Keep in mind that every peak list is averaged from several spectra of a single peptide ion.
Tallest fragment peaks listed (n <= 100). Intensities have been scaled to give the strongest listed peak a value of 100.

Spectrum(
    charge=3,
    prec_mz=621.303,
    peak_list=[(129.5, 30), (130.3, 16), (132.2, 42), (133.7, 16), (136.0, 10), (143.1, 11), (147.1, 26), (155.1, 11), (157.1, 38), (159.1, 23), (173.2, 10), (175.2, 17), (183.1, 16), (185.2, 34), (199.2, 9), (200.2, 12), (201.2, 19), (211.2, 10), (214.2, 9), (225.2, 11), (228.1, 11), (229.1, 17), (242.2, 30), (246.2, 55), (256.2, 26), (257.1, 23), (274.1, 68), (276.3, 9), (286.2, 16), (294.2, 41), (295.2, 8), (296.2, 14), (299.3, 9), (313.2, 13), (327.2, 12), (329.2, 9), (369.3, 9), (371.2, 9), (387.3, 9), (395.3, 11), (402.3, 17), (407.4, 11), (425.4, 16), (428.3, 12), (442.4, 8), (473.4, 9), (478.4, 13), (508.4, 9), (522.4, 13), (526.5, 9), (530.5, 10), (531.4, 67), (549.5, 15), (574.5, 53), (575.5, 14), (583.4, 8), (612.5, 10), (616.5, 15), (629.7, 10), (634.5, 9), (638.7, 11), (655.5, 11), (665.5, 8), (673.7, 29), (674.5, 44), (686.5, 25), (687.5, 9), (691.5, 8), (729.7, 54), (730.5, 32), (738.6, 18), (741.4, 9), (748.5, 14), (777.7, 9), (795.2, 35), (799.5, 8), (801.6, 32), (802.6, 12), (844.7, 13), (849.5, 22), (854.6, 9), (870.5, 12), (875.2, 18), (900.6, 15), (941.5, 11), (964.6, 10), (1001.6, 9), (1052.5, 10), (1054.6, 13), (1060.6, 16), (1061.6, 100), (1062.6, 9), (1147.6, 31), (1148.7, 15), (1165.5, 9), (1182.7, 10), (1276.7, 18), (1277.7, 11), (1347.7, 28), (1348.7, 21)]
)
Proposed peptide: IC[Carbamidomethyl]LQAESC[Carbamidomethyl]VDHAAIFK
Confidence: confident
Modified residues: carbamidomethylation on C2 and carbamidomethylation on C8 | Molecular formula: C80H128N22O25S2 | Theoretical neutral mass: 1860.8862 Da | Bond coverage: 15 of 15 | Order not shown by the fragments: none
Ions assigned:
ion	m/z
y1	147.1
a2	246.2
b2-H2O	256.2
b2	274.1
y2-H2O	276.3
y2	294.2
b3-H2O	369.3
b3	387.3
y3	407.4
y4	478.4
y5	549.5
y10++	574.5
y12++	674.5
y6	686.5
y6 13C	687.5
y13++	738.6
y14++	795.2
y7	801.6
y7 13C	802.6
y15++	875.2
y8	900.6
y9	1060.6
b9	1061.6
b9 13C	1062.6
y10	1147.6
y10 13C	1148.7
y11	1276.7
y11 13C	1277.7
y12	1347.7
y12 13C	1348.7

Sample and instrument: Sample organism: Zea mays. The experiment used HCD for fragmentation. Fragment masses are of low resolution, good to about 0.5 m/z.